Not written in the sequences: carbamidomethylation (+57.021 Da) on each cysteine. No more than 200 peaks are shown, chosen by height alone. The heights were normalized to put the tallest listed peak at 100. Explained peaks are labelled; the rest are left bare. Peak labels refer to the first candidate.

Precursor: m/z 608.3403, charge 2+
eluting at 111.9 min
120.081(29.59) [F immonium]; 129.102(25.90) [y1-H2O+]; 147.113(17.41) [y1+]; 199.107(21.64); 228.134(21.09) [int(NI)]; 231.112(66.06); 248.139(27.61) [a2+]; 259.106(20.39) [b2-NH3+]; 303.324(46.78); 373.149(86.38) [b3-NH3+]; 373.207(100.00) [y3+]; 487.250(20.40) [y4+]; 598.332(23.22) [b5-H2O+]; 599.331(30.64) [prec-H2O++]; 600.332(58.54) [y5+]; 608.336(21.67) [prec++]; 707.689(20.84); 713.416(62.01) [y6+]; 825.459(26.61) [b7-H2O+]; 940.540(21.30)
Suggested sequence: QFNIIINPEK, 99%
Mods: none
Molecular formula: C56H90N14O16
Calculated monoisotopic mass: 1214.6659 Da
Precursor error: +0.1 ppm
Explained intensity: 76%
Backbone bonds with an ion: 5 of 9
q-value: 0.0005
Protein: Acriflavin resistance protein (NAMH_1438, B9L642)
Residues: 246-255
Precursor neutral mass: 1214.666 Da
Stretches of unproven order: Q1-I4, P8-E9

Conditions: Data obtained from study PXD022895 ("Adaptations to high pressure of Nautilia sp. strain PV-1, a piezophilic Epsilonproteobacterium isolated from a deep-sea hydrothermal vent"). Source species: Nautilia sp. PV-1. Recorded for this sample: strain: PV-1; material: cells; genome: NZ_CP026530. Digest: trypsin. The instrument used was Q Exactive HF.